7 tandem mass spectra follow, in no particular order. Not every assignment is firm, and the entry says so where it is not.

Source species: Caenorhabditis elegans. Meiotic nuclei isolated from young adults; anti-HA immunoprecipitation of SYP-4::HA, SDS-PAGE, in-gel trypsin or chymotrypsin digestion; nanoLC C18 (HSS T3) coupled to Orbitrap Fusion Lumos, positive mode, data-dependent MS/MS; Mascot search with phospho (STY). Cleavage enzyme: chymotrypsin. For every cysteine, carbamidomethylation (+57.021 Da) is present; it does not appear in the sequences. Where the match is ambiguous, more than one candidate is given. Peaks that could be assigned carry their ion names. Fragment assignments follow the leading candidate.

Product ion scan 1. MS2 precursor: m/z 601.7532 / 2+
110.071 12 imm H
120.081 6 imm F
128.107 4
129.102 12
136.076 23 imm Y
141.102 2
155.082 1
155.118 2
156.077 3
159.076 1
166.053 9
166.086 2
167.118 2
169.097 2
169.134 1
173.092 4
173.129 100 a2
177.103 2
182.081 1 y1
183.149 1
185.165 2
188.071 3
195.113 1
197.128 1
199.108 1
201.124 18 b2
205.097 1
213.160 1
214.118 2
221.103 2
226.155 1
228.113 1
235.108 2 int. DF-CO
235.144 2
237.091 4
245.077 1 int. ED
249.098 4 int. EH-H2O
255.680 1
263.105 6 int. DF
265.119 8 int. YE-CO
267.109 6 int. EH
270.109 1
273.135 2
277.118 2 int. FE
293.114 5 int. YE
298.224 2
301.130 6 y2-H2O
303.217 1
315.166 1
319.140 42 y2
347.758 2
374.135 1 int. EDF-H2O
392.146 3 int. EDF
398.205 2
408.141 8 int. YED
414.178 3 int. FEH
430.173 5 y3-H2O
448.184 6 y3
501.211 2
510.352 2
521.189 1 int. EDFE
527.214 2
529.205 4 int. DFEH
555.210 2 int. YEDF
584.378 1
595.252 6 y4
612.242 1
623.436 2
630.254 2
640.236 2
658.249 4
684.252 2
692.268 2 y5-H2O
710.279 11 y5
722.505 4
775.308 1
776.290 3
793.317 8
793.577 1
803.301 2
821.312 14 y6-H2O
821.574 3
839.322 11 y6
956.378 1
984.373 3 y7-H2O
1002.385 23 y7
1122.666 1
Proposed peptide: TVYEDFEHY
Match confidence: very strong, 99%
Mass error: -0.8 ppm

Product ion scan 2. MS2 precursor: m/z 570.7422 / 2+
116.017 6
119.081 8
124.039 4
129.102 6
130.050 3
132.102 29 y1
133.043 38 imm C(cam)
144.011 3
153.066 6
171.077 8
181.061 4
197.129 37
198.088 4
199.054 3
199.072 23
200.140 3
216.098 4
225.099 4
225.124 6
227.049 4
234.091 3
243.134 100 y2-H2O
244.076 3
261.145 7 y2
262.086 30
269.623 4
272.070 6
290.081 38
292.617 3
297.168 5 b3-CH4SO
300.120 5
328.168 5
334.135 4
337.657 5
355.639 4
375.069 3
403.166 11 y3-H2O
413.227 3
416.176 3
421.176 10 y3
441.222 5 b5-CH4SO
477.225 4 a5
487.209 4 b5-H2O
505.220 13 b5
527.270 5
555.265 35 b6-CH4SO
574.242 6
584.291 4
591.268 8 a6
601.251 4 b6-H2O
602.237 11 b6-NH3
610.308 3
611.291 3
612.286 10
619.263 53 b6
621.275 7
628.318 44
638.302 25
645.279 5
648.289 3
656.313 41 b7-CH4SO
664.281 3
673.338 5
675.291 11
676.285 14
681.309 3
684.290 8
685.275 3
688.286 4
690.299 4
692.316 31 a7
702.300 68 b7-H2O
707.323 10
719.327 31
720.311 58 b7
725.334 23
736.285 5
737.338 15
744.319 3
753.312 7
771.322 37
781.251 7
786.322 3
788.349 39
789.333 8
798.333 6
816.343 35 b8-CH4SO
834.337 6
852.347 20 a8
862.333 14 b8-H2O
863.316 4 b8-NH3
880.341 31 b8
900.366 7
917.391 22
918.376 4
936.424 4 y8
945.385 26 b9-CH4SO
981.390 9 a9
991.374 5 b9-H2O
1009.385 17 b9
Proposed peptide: GM(+15.99)RGSNTCEL
Match confidence: very strong, 98%
Mass error: -0.1 ppm; Source protein: Isovaleryl-CoA dehydrogenase, mitochondrial (ivd-1, G5EEH6)

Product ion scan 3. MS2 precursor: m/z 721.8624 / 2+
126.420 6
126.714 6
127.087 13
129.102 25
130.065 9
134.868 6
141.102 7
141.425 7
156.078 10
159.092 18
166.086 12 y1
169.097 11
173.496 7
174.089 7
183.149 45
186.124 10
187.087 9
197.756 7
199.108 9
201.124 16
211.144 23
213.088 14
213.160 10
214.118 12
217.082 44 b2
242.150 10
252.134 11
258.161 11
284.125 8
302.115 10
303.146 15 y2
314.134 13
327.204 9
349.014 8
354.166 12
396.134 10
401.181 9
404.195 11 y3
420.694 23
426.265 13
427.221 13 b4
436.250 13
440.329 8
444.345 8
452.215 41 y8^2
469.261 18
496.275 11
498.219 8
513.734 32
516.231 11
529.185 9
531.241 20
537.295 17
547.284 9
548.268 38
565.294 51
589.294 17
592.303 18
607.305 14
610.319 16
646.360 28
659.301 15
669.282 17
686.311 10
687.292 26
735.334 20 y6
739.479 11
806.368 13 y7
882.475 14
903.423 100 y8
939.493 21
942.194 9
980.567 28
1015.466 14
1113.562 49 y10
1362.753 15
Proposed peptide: TDIPLPATETTHF
Match confidence: very strong, 99%
Mass error: +0.9 ppm; Source protein: Secreted protein (CELE_T08B6.9, Q86MH6)

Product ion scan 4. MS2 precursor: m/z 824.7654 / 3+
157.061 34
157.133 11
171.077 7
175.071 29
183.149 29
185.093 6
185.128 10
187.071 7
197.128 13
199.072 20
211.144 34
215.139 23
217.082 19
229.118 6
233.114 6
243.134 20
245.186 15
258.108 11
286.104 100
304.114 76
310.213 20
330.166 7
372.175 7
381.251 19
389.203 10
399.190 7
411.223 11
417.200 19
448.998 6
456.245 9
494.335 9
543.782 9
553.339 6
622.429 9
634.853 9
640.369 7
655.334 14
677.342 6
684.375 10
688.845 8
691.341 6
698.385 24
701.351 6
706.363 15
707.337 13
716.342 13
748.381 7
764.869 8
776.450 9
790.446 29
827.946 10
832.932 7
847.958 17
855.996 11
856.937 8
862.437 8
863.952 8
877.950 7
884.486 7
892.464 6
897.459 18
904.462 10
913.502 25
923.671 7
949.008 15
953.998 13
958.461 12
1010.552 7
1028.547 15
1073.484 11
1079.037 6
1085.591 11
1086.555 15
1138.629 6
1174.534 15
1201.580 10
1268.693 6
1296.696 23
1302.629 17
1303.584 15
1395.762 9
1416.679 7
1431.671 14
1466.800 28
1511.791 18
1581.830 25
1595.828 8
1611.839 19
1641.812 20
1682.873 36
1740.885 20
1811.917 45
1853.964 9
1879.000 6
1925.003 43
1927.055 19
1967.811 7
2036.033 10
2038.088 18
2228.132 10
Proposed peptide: unknown

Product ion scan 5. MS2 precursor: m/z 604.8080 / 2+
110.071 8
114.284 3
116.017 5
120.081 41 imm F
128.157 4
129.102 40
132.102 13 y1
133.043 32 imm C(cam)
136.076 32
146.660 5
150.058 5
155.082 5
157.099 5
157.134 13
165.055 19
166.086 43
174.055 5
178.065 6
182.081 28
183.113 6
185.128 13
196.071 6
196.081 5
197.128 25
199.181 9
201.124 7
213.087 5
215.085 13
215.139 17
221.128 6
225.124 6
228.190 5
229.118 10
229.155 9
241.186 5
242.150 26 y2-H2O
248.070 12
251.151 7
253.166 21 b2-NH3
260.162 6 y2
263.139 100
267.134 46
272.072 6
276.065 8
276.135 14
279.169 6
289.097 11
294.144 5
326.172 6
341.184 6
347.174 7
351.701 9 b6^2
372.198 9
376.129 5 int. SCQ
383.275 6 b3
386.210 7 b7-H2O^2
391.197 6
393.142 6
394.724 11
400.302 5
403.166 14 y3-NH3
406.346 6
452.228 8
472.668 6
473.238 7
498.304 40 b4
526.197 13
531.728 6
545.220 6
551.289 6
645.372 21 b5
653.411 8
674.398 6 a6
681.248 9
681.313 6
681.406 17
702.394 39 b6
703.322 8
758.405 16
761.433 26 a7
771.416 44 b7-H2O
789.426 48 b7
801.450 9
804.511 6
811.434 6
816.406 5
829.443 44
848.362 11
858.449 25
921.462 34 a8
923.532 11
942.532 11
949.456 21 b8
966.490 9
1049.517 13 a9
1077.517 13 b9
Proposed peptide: IRLDFGSCQL
Match confidence: very strong, 98%
Mass error: -0.4 ppm; Source protein: Disease resistance R13L4/SHOC-2-like LRR domain-containing protein (CELE_F56A8.3, Q95ZS5)

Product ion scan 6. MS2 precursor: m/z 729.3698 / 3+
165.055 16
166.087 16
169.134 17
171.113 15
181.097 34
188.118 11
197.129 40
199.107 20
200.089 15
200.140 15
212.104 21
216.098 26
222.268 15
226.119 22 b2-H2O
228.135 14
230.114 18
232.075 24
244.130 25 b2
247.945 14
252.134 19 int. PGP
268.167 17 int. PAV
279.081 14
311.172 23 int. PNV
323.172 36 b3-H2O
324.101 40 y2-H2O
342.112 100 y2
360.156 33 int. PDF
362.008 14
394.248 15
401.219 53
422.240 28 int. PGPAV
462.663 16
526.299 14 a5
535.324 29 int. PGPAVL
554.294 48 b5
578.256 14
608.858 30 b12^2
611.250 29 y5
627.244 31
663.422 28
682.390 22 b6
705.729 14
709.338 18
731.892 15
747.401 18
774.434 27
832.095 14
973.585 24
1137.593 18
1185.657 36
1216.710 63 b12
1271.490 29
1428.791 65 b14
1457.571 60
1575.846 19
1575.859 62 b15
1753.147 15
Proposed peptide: KDPNVKPGPAVLPDFPTACY
Match confidence: strong, 90%
Mass error: -0.1 ppm

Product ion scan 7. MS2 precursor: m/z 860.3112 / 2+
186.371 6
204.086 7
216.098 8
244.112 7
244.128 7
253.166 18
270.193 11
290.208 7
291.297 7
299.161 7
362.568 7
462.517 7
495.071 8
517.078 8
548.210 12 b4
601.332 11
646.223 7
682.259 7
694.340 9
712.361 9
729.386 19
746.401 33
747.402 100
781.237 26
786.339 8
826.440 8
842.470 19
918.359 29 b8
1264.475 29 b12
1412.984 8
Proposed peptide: RACCPSADSSGDCNY
Match confidence: weak, 60%